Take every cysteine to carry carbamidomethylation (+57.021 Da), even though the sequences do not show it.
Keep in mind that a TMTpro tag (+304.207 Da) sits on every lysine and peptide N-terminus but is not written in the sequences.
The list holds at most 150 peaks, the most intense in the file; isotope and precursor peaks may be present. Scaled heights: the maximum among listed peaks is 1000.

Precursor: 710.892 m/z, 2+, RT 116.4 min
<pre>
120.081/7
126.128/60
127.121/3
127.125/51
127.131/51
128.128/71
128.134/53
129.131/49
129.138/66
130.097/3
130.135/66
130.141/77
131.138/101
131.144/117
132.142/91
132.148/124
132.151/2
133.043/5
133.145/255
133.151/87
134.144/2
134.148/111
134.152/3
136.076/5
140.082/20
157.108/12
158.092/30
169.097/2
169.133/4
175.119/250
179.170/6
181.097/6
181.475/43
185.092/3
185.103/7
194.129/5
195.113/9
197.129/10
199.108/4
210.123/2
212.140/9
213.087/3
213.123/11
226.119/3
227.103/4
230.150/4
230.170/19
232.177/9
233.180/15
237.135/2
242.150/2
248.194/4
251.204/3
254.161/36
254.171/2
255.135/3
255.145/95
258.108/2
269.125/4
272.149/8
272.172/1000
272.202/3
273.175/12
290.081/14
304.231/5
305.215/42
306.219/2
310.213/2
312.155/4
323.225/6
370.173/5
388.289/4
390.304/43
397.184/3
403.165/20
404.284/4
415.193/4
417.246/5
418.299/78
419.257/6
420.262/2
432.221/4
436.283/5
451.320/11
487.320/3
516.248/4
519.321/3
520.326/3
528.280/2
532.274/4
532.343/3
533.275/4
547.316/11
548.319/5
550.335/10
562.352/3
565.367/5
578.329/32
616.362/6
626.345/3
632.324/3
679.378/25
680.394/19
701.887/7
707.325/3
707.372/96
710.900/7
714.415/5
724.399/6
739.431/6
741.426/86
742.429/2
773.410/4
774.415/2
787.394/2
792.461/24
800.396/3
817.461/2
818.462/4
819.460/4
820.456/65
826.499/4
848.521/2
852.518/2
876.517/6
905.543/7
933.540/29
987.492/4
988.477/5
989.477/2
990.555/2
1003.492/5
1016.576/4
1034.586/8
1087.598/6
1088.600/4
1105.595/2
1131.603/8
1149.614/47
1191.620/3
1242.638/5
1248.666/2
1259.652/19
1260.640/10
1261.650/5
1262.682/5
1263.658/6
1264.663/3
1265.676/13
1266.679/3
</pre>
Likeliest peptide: LCELLTDPR - high, 99%
PTMs: only the fixed ones
Theoretical neutral mass: 1419.7716 Da
Intensity explained: 85%
Cleavages seen: 8 of 8
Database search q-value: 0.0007
Observed mass: 1419.769 Da
Order taken from the database: none
Fragment matches: 175.119 = y1 | 272.172 = y2 | 714.415 = y6 | 1003.492 = y8 | 418.299 = b1 | 578.329 = b2 | 707.372 = b3 | 820.456 = b4 | 933.540 = b5 | 1034.586 = b6 | 1149.614 = b7 | 157.108 = y1-18 | 158.092 = y1-17 | 254.161 = y2-18 | 255.145 = y2-17 | 370.173 = y3-17 | 1016.576 = b6-18 | 1131.603 = b7-18 | 390.304 = a1 | 550.335 = a2 | 679.378 = a3 | 792.461 = a4 | 905.543 = a5 | 701.887 = p-18^2 | 185.092 = internal DP-28 | 213.087 = internal DP | 290.081 = internal CE | 403.165 = internal CEL | 516.248 = internal CELL | 133.043 = C(cam) immonium | 305.215 = cleaved tag | 126.128 = reporter | 127.121 = reporter | 127.125 = reporter | 127.131 = reporter | 128.128 = reporter | 128.134 = reporter | 129.131 = reporter | 129.138 = reporter | 130.135 = reporter | 130.141 = reporter | 131.138 = reporter | 131.144 = reporter | 132.142 = reporter | 132.148 = reporter | 132.151 = reporter | 133.145 = reporter | 133.151 = reporter | 134.144 = reporter | 134.148 = reporter | 134.152 = reporter | 273.175 = y2 iso1 | 306.219 = cleaved tag iso1

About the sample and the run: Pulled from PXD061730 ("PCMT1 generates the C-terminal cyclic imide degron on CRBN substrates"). Organisms in this study: Homo sapiens and Mus musculus. Recorded for this sample: run type: fraction series; material: hippocampus; tmt channels: wild type and Crbn knockout mice (4 each); fraction: 10. Peptides were produced with trypsin as the protease. Note that the data were acquired on Orbitrap Eclipse with HCD fragmentation.